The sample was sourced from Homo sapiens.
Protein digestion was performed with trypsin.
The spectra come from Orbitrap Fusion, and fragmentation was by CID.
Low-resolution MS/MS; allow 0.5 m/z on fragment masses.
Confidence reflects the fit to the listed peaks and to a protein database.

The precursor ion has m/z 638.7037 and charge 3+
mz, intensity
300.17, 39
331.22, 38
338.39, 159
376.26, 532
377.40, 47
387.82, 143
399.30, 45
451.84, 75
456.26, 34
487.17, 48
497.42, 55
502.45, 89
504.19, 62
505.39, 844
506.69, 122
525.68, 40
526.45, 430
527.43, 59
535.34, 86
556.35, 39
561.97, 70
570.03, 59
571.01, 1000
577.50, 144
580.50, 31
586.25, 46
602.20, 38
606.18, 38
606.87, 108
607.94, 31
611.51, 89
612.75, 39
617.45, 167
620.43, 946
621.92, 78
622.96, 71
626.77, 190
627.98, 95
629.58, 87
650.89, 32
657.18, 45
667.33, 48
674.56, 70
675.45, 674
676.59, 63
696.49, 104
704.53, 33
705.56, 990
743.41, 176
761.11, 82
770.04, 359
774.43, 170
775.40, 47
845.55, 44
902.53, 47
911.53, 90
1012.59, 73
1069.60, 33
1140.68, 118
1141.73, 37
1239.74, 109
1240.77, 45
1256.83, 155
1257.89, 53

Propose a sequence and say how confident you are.
(tmt)-TPVTDPATGAVK(ac)EK(tmt)
How sure: 0.99

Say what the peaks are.
b(10)++ (571.01); b(12)++ (705.56); b(11)++ (620.43); y(2) (505.39); y(3) (675.45); y(1) (376.26); b(9)-H2O++ (526.45); b(13)++ (770.04); b(5) (743.41); y(4) (774.43); y(3)++ (338.39); y(9)-H2O++ (577.50); y(4)++ (387.82); b(8)++ (506.69); b(10) (1140.68); b(11) (1239.74); b(12)-H2O++ (696.49); b(7) (911.53); y(7)++ (502.45); b(11)-H2O++ (611.51); b(9)++ (535.34); b(13)-H2O++ (761.11); y(6)++ (451.84); b(8) (1012.59); b(10)-H2O++ (561.97); y(3) M+1 (676.59); y(6) (902.53); y(1) M+1 (377.40); y(4) M+1 (775.40); b(11) M+1 (1240.77); y(5) (845.55); b(1) (331.22); b(10) M+1 (1141.73); b(7)++ (456.26); b(9) (1069.60)

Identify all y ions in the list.
y1, y2, y3, y4, y5, y6 and y7.

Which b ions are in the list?
b1, b5, b7, b8, b9, b10, b11, b12 and b13.

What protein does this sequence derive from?
Very long-chain specific acyl-CoA dehydrogenase, mitochondrial (ACADVL, P49748), residues 265 to 278.

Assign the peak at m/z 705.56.
The peak at m/z 705.56 is the ion b(12)++, which here means the first 12 residues (TPVTDPATGAVK), charge 2+.